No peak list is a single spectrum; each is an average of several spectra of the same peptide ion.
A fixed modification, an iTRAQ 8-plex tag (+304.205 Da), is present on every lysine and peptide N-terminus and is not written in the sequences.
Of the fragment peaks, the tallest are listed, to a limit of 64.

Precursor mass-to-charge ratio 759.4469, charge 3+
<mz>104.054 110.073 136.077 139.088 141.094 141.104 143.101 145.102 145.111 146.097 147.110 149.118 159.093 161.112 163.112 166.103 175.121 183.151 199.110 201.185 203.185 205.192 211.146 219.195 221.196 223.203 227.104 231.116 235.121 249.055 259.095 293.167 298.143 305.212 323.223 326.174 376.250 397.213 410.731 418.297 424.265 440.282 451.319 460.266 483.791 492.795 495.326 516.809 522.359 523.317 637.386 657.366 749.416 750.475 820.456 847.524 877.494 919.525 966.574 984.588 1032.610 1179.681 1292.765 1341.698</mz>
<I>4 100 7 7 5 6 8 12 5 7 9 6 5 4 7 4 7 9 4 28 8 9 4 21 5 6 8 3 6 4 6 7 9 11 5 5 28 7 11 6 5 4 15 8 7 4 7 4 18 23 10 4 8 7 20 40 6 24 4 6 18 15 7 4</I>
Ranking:
1. AFPEAVLFIHPLDAK (99%)
Mods: only the fixed ones
Calculated mass: 2275.3190 Da
Explained intensity: 64%
Bond coverage: 13 of 14
Protein match: Periplasmic nitrate reductase (napA, P33937)
Annotated peaks: 110.073: imm(H), 183.151: int(PL-CO), 199.110: int(PE-CO), 211.146: int(PL), 227.104: int(PE), 235.121: int(HP), 298.143: int(PEA), 305.212: tag ion, 326.174: int(PLD), 376.250: b1, 397.213: int(PEAV), 424.265: y5++, 451.319: y1, 483.791: y6-H2O++, 492.795: y6++, 495.326: a2, 522.359: y2, 523.317: b2, 637.386: y3, 657.366: int(PEAVLF), 749.416: b4, 750.475: y4, 820.456: b5, 847.524: y5, 919.525: b6, 966.574: y6-H2O, 984.588: y6, 1032.610: b7, 1179.681: b8, 1292.765: b9

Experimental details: Source organism: Escherichia coli. The technique used to fragment the peptides was HCD.